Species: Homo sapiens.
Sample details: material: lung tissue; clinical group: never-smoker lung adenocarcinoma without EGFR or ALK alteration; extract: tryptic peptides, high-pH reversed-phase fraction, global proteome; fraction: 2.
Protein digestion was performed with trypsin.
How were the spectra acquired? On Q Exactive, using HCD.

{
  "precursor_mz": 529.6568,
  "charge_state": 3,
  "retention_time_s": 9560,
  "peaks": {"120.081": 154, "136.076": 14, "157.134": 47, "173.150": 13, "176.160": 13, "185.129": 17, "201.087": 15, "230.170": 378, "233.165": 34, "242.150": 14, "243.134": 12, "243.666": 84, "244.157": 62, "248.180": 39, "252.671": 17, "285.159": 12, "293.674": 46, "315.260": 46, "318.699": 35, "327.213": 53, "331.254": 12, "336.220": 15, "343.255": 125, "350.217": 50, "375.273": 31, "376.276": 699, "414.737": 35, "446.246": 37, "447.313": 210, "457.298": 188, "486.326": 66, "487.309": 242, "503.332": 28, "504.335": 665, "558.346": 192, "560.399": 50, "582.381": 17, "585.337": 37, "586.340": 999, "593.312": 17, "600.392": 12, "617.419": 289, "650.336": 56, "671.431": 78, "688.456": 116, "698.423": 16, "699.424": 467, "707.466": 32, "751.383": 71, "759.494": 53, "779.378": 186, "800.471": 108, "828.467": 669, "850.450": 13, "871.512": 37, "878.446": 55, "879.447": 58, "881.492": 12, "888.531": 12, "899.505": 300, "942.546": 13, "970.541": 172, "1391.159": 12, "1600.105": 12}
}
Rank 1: [+229.1629]-INELEAALQK[+229.1629] - almost certain, 99%
PTMs: a TMT 6/10/11-plex tag on the N-terminus and a TMT 6/10/11-plex tag on K10
Calculated monoisotopic mass: 1585.9445 Da
Share of listed intensity explained: 80%
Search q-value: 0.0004
Source protein: Protein Hook homolog 1 (HOOK1, Q9UJC3)
Position in protein: 585-594
Taxon: Homo sapiens
Precursor neutral mass: 1585.949 Da
Matched peaks:
- b3, 586.340
- y1, 376.276
- b5, 828.467
- y2, 504.335
- b4, 699.424
- whole tag, 230.170
- b6, 899.505
- y3, 617.419
- y2-NH3, 487.309
- a3, 558.346
- b2, 457.298
- b7, 970.541
- b1, 343.255
- y4, 688.456
- a5, 800.471
- y4-NH3, 671.431
- y2-H2O, 486.326
- y2-NH3²⁺, 244.157
- y5, 759.494
- int(AL-CO), 157.134
- a1, 315.260
- y6-NH3, 871.512
- int(AL), 185.129
- y2²⁺, 252.671
- int(EA), 201.087
- y4-NH3²⁺, 336.220
- int(LQ), 242.150
- a7, 942.546
- int(EL), 243.134
- y3-NH3, 600.392
- y6, 888.531
- b6-H2O, 881.492
Probable co-eluting peptide: [+229.1629]-SEFGEVFLAK[+229.1629] [z=3] - b2 446.246, y2 447.313, y3 560.399, b3 593.312, b4 650.336, y4 707.466, b5 779.378, b6 878.446